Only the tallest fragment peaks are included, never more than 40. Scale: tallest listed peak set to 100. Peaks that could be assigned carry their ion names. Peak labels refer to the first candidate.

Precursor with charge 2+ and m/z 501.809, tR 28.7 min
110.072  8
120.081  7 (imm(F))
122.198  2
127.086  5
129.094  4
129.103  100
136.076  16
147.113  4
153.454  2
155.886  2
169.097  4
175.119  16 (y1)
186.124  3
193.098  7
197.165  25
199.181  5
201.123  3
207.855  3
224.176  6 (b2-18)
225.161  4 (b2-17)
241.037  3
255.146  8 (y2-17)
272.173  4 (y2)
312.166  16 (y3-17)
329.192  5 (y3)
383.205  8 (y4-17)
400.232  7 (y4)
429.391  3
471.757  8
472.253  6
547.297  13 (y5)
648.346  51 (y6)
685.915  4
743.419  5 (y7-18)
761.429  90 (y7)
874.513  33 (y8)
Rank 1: KLLTFAGPR
P(correct): 99%
Modifications: none
Backbone bonds with an ion: 8 of 8
Peptide ends: one end was not made by the enzyme
Residues the ladder does not order: none

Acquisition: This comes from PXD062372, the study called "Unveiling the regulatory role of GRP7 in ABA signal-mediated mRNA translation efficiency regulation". Source organism: Arabidopsis thaliana. Anti-FLAG immunoprecipitation from three-day-old seedlings; elution in SDS buffer, Coomassie gel, in-gel DTT reduction, iodoacetamide alkylation, trypsin digestion, acetonitrile peptide extraction; nanoLC-MS/MS on Q Exactive. Sample conditions: material: seedlings, 3 days old; strain: Col-0; genotype: wild type (no FLAG tag); extract: anti-FLAG immunoprecipitate; method: in-gel digest, nanoLC-MS/MS Q Exactive. Digestion: trypsin. Method used for fragmentation: HCD.